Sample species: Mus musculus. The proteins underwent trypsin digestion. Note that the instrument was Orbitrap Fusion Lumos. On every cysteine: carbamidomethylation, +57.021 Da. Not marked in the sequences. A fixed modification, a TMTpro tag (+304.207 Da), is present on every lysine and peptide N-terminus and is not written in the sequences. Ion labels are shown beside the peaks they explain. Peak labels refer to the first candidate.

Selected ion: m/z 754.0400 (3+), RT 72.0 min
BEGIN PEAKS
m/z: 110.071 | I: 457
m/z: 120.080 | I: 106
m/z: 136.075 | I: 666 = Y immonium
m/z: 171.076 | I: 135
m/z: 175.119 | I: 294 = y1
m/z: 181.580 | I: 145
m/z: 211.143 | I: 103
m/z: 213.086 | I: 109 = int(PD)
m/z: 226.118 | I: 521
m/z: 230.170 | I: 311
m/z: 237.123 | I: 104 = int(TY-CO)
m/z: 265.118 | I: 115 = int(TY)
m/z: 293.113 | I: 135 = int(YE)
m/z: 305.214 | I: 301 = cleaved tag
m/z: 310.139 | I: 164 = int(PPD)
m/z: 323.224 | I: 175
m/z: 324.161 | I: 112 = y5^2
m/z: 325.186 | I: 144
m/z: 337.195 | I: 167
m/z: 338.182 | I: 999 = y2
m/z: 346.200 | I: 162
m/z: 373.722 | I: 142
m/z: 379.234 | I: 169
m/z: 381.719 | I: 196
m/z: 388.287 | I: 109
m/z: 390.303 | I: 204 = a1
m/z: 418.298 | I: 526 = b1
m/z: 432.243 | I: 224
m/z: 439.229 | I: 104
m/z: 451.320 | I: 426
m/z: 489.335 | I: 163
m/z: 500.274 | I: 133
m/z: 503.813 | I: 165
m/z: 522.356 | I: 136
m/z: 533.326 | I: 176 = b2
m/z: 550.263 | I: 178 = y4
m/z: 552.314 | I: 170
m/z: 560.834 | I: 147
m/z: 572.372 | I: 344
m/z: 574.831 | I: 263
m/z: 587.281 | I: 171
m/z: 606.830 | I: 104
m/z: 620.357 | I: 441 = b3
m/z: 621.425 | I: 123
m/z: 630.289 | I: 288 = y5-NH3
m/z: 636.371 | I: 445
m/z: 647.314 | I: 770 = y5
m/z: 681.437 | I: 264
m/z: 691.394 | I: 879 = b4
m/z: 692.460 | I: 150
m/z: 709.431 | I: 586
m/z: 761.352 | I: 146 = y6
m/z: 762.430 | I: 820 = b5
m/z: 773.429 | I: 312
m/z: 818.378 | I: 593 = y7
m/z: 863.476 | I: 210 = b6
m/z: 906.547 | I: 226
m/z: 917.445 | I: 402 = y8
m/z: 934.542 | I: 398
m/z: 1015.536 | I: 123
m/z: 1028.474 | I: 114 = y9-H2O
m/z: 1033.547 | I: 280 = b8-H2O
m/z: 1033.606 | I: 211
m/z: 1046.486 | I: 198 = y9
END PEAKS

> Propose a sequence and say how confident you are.
IDSAATSTYEVGNPPDYR (high)

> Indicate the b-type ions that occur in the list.
b1, b2, b3, b4, b5 and b6.

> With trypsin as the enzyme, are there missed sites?
Zero missed sites.

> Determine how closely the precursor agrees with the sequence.
The error is +0.1 ppm relative to the theoretical m/z of 754.0399.